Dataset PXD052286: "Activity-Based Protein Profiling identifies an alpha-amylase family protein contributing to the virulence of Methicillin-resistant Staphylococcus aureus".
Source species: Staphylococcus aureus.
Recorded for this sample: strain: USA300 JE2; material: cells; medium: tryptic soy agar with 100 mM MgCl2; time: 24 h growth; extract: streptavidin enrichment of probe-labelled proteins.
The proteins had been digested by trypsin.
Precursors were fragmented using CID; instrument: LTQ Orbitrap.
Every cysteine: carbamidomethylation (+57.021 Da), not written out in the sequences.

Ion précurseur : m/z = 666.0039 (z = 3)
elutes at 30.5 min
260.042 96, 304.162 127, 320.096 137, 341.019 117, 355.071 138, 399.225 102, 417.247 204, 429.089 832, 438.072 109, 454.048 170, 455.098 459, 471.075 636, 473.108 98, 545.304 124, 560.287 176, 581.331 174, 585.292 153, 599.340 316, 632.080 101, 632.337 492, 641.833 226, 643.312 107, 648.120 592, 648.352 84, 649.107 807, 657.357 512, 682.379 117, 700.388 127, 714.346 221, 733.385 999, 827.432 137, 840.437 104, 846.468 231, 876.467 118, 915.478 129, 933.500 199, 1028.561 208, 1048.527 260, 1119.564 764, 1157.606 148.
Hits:
* GGMALRPEQTQLAFDYAK (low)
Neutral mass: 1994.990 Da
Explained peaks: [(643.312, "y(5)"), (714.346, "y(6)"), (827.432, "y(7)"), (840.437, "y(14)^2"), (585.292, "b(11)^2"), (641.833, "b(12)^2")]